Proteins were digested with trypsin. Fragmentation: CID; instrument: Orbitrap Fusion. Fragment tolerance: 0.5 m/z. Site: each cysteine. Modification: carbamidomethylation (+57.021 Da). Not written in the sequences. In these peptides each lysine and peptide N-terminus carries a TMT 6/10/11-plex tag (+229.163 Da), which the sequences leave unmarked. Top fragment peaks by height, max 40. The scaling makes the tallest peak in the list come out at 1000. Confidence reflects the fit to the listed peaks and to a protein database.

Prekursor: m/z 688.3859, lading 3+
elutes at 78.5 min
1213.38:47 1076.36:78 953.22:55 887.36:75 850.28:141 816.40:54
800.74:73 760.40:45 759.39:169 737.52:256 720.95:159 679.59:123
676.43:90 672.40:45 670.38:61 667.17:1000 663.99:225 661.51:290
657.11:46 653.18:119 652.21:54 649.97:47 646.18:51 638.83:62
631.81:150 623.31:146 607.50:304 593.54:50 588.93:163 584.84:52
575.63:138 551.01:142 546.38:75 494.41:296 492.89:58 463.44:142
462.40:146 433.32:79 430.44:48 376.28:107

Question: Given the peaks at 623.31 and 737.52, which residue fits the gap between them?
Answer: Observed difference: 114.21. Matching residue: asparagine (N). Residue mass: 114.04.

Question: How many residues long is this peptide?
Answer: Residues: 13.

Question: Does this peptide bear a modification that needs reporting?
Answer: Yes. To be listed: oxidation on M3.

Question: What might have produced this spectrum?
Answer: RIM[Oxidation]PEDIIINCSK
How sure: 99%

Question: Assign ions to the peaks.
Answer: 376.28: y1; 494.41: b6++; 551.01: b7++; 607.50: b8++; 623.31: y3; 663.99: b9++; 720.95: b10++; 737.52: y4; 850.28: y5